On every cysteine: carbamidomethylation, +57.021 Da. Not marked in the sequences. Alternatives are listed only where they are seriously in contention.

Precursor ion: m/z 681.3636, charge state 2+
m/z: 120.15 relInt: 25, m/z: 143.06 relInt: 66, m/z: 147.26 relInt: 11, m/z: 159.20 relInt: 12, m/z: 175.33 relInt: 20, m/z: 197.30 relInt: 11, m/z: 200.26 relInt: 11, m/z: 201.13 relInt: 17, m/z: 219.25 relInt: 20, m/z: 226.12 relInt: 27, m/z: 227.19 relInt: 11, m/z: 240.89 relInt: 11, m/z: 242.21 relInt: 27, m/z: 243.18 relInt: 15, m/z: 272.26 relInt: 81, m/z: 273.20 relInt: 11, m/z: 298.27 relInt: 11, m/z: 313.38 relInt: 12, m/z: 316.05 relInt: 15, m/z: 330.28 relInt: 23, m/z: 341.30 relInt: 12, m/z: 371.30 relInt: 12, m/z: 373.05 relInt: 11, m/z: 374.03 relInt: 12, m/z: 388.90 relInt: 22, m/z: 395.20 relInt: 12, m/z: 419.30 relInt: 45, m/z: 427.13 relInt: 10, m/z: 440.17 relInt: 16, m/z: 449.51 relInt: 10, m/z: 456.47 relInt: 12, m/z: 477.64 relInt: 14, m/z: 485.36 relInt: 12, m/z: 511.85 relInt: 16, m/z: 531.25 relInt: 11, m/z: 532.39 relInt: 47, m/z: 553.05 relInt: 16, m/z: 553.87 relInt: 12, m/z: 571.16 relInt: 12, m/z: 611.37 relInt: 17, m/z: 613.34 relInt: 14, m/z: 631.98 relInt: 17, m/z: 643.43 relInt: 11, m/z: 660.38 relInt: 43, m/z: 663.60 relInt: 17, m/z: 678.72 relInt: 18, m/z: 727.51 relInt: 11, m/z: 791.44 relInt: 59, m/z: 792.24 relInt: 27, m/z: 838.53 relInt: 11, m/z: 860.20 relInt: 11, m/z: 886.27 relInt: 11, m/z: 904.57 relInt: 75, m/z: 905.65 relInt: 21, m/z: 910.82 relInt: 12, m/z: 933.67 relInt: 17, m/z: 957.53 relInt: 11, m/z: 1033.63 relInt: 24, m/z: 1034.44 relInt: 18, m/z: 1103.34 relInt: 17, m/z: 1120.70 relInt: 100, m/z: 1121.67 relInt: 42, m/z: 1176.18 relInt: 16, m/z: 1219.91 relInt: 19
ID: AAVSELMQLFPR
Certainty: very high
Formula: C61H100N16O17S
Theoretical neutral mass: 1360.7173 Da
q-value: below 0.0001
Taxon: Homo sapiens
Precursor neutral mass: 1360.713 Da
Labelled peaks: 120.15 is imm. F, 143.06 is b2, 175.33 is y1, 242.21 is b3, 272.26 is y2, 419.30 is y3, 532.39 is y4, 643.43 is y5-NH3, 660.38 is y5, 791.44 is y6, 792.24 is y6 13C, 904.57 is y7, 905.65 is y7 13C, 1033.63 is y8, 1034.44 is y8 13C, 1120.70 is y9, 1121.67 is y9 13C

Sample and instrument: Species listed for the study: Homo sapiens and Human coronavirus OC43. The sample: strain: HEK293; material: cells. The digestion used trypsin. Fragment spectra were generated by HCD and measured on Orbitrap Fusion Lumos. Fragment tolerance: 0.5 m/z.